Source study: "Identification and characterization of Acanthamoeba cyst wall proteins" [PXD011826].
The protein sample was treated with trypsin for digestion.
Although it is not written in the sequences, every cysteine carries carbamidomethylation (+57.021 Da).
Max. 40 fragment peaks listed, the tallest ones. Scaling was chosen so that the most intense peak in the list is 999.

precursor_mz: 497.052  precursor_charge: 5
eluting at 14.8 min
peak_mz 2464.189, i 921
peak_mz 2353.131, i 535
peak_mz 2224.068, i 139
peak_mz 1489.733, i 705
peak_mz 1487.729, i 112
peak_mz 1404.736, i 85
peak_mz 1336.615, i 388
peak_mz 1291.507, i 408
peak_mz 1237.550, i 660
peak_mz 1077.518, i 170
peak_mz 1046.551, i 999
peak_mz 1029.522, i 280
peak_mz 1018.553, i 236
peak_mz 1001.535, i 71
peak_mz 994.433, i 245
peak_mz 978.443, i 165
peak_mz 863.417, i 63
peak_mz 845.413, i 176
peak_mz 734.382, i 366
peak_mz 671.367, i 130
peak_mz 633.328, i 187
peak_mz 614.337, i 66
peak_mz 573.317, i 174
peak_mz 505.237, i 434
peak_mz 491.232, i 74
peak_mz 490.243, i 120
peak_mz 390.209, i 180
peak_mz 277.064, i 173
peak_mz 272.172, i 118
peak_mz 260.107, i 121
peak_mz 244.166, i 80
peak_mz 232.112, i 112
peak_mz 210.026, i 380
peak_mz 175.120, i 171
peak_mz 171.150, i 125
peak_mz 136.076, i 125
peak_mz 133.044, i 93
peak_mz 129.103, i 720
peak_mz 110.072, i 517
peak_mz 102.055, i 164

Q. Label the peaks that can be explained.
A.
1046.551	b_9
1237.550	y_10
2353.131	y_20
110.072	Imm-H
505.237	y_4
1336.615	y_11
734.382	y_6
1029.522	b_9-NH3
1018.553	a_9
633.328	y_5
390.209	y_3
845.413	y_7-H2O
573.317	b_10++
175.120	y_1
1077.518	y_9
978.443	y_8
102.055	Imm-E
260.107	internal VC
232.112	internal VC-CO
133.044	Imm-C(cam)
1404.736	b_12
614.337	b_11-NH3++
863.417	y_7

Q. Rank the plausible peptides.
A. KQGRPENVHVVCVDETKDSQR 0.99